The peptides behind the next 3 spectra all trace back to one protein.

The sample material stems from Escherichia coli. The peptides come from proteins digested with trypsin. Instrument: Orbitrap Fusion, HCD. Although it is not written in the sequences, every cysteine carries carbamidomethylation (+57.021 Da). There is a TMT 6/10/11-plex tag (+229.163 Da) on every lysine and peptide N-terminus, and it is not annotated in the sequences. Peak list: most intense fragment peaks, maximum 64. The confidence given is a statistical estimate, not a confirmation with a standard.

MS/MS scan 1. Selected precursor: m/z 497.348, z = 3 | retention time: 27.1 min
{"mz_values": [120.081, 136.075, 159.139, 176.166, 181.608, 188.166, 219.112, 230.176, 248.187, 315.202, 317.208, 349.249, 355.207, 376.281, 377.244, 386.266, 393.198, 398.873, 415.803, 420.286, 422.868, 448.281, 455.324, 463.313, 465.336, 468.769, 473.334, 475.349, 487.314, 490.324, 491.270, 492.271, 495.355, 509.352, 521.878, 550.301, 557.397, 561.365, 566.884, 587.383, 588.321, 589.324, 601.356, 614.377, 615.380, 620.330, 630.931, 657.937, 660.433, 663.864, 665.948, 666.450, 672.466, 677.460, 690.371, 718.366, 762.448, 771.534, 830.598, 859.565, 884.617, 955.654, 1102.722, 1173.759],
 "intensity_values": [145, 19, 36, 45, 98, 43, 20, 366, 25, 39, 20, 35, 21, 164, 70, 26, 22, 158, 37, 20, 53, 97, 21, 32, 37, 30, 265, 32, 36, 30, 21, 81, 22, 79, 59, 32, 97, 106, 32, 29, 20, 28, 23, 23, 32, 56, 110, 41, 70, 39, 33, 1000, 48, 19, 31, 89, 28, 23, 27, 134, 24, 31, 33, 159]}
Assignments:
ion	m/z
y1 +K	376.28
y2 +P	473.33
y3 +K	830.60
y3^2+	415.80
y4^2+ +V	465.34
y5^2+ +L	521.88
y6^2+ +A	557.40
b1 +F	377.24
b2 +A	448.28
b3 +L	561.37
b4 +V	660.43
b5^2+ +K	509.35
y2-H2O	455.32
a1	349.25
a2	420.29
immonium F	120.08
Candidate peptides:
1) FALVKPK	0.99

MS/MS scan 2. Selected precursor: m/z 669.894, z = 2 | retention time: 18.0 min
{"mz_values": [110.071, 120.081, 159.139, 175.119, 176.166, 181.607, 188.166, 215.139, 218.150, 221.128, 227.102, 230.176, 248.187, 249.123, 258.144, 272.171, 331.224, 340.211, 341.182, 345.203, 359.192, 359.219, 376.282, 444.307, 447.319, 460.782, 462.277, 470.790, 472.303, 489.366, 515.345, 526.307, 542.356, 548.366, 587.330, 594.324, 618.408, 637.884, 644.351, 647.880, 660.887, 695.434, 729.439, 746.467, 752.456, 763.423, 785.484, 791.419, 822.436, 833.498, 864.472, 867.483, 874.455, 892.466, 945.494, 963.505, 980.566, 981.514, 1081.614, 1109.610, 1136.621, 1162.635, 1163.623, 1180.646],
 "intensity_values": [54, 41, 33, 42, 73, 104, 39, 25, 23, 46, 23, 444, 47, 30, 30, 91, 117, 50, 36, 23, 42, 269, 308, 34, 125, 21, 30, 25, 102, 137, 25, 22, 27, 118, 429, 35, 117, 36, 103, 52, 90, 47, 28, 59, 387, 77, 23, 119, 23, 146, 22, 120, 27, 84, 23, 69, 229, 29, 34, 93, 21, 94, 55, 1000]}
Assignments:
ion	m/z
y1 +K	376.28
y2 +A	447.32
y3 +T	548.37
y4 +F	695.43
y5 +G	752.46
y6 +D	867.48
y7 +L	980.57
b1 +E	359.22
b2 +L	472.30
b3 +D	587.33
b4 +G	644.35
b5 +F	791.42
b6 +T	892.47
b7 +A	963.51
b6-H2O	874.46
b7-H2O	945.49
a1	331.22
a2	444.31
a5	763.42
a6	864.47
p-H2O^2+	660.89
immonium F	120.08
Candidate peptides:
1) ELDGFTAK	0.99

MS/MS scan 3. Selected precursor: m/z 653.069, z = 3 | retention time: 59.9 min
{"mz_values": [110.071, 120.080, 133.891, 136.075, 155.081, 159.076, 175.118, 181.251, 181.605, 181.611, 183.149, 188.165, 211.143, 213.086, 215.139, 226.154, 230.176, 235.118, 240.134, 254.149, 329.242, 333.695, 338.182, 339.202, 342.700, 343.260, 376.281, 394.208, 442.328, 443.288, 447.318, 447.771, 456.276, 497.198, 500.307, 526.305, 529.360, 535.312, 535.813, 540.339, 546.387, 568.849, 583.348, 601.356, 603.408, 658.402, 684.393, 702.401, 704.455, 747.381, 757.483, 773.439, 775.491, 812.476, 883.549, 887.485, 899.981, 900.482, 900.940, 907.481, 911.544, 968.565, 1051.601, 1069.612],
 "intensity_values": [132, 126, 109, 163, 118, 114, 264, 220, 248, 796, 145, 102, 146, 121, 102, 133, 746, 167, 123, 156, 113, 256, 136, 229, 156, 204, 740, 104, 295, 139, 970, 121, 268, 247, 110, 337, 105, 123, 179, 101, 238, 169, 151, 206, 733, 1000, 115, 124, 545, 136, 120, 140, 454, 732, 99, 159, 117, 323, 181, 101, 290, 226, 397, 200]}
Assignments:
ion	m/z
y1 +K	376.28
y2 +A	447.32
y3 +V	546.39
y4 +G	603.41
y5 +T	704.46
y6 +A	775.49
b1 +L	343.26
b2 +V	442.33
b3 +S	529.36
b4 +E	658.40
b6 +PG	812.48
b7 +V	911.54
b8 +G	968.57
b9 +T	1069.61
y6-H2O	757.48
b9-H2O	1051.60
a7	883.55
internal PG	155.08
internal GT	159.08
internal TI	215.14
Candidate peptides:
1) LVSEPGVGTIATGVAK	0.99

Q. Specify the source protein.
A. Glutamate synthase [NADPH] large chain (gltB, P09831).

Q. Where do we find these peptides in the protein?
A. LVSEPGVGTIATGVAK (1000-1015), ELDGFTAK (1171-1178), FALVKPK (1457-1463).

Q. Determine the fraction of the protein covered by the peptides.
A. That is 31 of 1486 residues, so 2%.